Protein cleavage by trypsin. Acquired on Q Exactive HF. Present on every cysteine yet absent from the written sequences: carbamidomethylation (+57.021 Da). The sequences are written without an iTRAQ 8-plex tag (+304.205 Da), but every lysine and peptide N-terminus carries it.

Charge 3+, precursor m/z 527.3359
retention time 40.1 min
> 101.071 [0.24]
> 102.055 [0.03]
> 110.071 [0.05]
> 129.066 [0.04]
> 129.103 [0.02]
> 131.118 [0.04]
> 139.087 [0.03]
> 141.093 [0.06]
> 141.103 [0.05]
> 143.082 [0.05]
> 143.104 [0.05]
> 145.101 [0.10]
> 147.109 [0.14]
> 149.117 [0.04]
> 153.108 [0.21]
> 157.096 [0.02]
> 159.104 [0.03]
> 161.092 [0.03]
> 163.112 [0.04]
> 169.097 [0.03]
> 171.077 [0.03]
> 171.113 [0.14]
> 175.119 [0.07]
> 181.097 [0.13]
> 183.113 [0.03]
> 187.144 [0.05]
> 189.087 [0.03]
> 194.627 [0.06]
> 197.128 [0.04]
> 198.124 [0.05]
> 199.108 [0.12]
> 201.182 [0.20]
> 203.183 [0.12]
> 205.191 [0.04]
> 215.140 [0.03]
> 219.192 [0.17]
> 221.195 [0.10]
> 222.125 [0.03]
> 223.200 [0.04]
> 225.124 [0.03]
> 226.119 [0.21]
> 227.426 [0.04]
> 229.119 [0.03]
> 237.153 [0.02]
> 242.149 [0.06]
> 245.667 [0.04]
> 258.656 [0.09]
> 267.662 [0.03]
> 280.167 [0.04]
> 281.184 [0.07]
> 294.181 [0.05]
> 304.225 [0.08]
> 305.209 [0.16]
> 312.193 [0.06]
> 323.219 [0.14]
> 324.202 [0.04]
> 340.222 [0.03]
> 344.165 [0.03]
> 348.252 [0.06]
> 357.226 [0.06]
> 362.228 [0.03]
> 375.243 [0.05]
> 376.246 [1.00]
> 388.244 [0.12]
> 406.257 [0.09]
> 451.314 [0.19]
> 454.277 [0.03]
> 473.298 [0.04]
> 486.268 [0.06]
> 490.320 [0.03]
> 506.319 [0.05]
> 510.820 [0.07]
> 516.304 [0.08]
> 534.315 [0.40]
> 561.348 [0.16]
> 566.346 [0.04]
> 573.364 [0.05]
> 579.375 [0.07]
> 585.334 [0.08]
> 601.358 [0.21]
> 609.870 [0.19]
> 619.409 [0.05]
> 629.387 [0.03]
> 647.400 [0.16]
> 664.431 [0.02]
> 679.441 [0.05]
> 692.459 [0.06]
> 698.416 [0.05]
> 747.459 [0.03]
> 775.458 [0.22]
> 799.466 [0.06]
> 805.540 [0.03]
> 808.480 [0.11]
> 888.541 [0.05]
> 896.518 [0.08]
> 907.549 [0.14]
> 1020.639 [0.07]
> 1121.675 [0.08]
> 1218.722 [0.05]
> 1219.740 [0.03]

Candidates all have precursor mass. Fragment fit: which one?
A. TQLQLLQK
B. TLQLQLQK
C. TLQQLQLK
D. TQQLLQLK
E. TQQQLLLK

Final answer: A, TQLQLLQK.

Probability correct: 99%
Peak labels:
b2 534.315
imm Q 101.071
b4 775.458
y1 451.314
b3 647.400
whole tag 305.209
b1 406.257
b2-H2O 516.304
y2 579.375
y3 692.459
a2 506.319
a3 619.409
b5 888.541
a4 747.459
y4 805.540
b3-H2O 629.387